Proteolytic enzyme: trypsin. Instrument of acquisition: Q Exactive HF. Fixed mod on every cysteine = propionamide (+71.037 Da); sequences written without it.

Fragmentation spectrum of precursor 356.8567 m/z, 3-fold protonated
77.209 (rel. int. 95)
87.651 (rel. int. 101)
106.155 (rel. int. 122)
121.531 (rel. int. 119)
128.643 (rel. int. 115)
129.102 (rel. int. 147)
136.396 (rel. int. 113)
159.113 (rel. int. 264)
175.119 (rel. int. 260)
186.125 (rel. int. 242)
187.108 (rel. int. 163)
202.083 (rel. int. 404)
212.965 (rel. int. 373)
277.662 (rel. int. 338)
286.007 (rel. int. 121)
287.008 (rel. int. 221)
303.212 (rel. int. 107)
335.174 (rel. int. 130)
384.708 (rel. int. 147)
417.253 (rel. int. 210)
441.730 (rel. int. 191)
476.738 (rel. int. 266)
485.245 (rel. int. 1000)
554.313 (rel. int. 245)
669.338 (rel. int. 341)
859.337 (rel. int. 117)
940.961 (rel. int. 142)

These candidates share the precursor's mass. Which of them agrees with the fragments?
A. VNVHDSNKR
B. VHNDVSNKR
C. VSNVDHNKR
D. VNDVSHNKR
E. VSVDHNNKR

Option: C; peptide: VSNVDHNKR.

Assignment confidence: 0.99
Annotation: 485.25 [y8++], 202.08 [internal SN], 669.34 [y5], 277.66 [y4++], 476.74 [y8-NH3++], 159.11 [a2], 175.12 [y1], 554.31 [y4], 417.25 [y3], 441.73 [y7++], 187.11 [b2], 384.71 [y6++], 335.17 [y5++], 303.21 [y2]